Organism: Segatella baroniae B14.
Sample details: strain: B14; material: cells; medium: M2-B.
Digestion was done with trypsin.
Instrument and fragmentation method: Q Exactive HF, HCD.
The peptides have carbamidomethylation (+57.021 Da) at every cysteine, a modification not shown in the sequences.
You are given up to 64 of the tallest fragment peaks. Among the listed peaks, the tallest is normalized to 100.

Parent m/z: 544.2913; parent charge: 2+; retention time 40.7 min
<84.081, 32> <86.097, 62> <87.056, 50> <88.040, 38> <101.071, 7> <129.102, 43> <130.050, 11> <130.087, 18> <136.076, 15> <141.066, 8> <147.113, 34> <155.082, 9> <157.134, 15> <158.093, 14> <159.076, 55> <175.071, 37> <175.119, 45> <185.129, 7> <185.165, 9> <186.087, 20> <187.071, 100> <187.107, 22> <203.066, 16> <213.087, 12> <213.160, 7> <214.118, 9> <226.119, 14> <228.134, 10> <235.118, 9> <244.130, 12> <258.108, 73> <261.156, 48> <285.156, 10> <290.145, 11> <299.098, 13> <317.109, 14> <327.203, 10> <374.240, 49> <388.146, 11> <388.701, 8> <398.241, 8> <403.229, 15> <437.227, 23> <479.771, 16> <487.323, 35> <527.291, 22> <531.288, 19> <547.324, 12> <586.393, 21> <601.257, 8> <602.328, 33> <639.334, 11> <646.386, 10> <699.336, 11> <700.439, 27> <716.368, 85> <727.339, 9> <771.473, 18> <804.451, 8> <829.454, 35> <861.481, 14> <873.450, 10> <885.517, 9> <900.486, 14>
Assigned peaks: 84.081 is imm. K-NH3, 86.097 is imm. L/I, 87.056 is imm. N, 88.040 is a1, 129.102 is y1-H2O, 130.087 is y1-NH3, 147.113 is y1, 175.071 is a2, 203.066 is b2, 244.130 is y2-NH3, 261.156 is y2, 285.156 is internal ANV, 299.098 is b3-H2O, 317.109 is b3, 327.203 is internal NVI, 374.240 is y3, 388.146 is b4, 398.241 is internal ANVI, 487.323 is y4, 586.393 is y5, 601.257 is b6, 700.439 is y6, 771.473 is y7, 885.517 is y8
Proposed sequence: DSNANVILNK - 99%
Mods: none | Molecular formula: C45H78N14O17 | Calculated monoisotopic mass: 1086.5669 Da | Precursor mass error: +1.0 ppm | Bond coverage: 8 of 9 | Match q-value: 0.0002 | Protein's organism: Segatella baroniae | Observed mass: 1086.568 Da | Order taken from the database: D1-S2
Probable second peptide in the scan: DAALNAQIDR, 2+, precursor 543.78. Ions: 175.119 is y1, 187.071 is b2, 258.108 is b3, 290.145 is y2, 403.229 is y3, 531.288 is y4, 602.328 is y5, 716.368 is y6, 829.454 is y7, 900.486 is y8